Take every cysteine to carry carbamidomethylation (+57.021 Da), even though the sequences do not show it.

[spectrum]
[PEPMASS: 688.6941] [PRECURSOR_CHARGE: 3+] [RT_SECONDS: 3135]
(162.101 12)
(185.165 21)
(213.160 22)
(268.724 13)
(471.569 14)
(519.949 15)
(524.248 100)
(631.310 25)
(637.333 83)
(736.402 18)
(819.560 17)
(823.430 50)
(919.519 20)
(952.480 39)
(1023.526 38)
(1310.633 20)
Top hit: VLASMEPLSLAESVLGQ[+0.9840]YR
Confidence in the match: fairly confident
Modified residues: deamidation on Q17; Elemental formula: C91H150N22O30S; Monoisotopic mass: 2063.0609 Da; Matched intensity: 78%; Backbone bonds with an ion: 8 of 18; From protein: Glucose-6-phosphate 1-dehydrogenase (zwf1, A0A0D8FXE6); Species: Ferrimicrobium acidiphilum; Order not fixed by the main ion series: V1-L2, A3-E6, P7-L10, G16-R19
Explained peaks:
524.248: y4
637.333: y5
736.402: y6
823.430: y7
952.480: y8
1023.526: y9
213.160: b2
631.310: b6
185.165: a2

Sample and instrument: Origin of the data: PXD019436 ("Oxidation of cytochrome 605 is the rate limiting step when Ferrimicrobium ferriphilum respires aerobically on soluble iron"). The specimen is from Ferrimicrobium acidiphilum DSM 19497. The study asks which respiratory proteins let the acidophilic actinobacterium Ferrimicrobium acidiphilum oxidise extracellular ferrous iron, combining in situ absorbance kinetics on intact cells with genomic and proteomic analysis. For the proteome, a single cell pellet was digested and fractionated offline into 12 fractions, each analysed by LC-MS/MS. The sample: strain: DSM 19497; material: cells. The sample was digested using trypsin. For these measurements the instrument was Orbitrap Fusion and fragmentation was done by HCD.